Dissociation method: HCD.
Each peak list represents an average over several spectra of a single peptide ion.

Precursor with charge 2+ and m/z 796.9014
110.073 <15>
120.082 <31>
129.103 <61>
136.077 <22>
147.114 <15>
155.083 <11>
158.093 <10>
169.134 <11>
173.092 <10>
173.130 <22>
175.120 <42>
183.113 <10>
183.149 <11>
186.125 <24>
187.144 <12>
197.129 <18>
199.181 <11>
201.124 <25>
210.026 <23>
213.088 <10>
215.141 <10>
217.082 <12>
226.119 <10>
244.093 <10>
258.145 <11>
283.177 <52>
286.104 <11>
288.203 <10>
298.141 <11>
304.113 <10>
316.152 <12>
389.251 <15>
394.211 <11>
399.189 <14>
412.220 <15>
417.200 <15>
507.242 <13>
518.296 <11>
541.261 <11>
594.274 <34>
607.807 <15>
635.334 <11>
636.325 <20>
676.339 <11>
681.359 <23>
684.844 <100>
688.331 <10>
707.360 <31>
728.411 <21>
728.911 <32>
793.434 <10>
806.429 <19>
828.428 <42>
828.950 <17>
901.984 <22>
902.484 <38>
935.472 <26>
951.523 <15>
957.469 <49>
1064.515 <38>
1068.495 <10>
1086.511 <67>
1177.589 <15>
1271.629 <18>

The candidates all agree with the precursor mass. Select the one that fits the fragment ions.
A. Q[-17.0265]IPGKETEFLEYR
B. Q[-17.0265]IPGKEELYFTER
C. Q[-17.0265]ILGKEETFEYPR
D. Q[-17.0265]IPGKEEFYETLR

D, i.e. Q[-17.0265]IPGKEEFYETLR.

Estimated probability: 99%
Ion assignments:
- 120.08: imm. F
- 136.08: imm. Y
- 155.08: internal-PG
- 158.09: y1-17
- 175.12: y1
- 186.13: internal-GK
- 187.14: internal-TL-28
- 197.13: a2
- 215.14: internal-TL
- 258.15: internal-KE
- 283.18: internal-PGK
- 288.20: y2
- 389.25: y3
- 412.22: internal-PGKE
- 507.24: internal-YETL
- 518.30: y4
- 541.26: internal-PGKEE
- 607.81: y9^2
- 681.36: y5
- 684.84: y11^2
- 688.33: internal-PGKEEF
- 828.43: y6
- 957.47: y7
- 1068.50: y8-18
- 1086.51: y8
- 1271.63: y10